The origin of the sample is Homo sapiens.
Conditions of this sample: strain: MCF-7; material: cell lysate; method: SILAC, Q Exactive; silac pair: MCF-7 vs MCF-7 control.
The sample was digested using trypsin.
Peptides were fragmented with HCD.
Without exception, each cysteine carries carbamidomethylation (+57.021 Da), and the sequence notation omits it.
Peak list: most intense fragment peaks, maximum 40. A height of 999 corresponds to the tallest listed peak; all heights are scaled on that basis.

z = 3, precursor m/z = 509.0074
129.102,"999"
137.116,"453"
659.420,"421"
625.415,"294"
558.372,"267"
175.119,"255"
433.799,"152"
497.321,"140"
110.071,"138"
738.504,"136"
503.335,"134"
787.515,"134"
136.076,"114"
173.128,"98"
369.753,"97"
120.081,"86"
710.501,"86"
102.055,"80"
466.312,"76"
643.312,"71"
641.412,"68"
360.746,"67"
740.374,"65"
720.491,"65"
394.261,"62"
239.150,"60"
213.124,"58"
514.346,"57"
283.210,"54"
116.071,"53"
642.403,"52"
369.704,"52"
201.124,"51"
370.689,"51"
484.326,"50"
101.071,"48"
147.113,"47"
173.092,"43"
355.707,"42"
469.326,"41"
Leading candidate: VRQIKIKTGVVKR
Assignment confidence: firm
Modified residues: none
Elemental formula: C68H129N23O16
Theoretical neutral mass: 1523.9988 Da
Share of listed intensity explained: 48%
Bonds covered: 6 of 12
Source protein: Tubulin-specific chaperone A (TBCA, O75347)
Protein positions: 6-18
Taxon: Homo sapiens
Neutral mass: 1524.000 Da
Fragment ions:
101.071	Q immonium
175.119	y1
239.150	b2-NH3
360.746	b6-H2O^2
369.753	b6^2
394.261	y7^2
433.799	b7^2
469.326	a4
484.326	b8^2
497.321	b4
503.335	precursor-NH3^3
558.372	y5
625.415	b5
641.412	y6-H2O
659.420	y6
710.501	a6
720.491	b6-H2O
738.504	b6
787.515	y7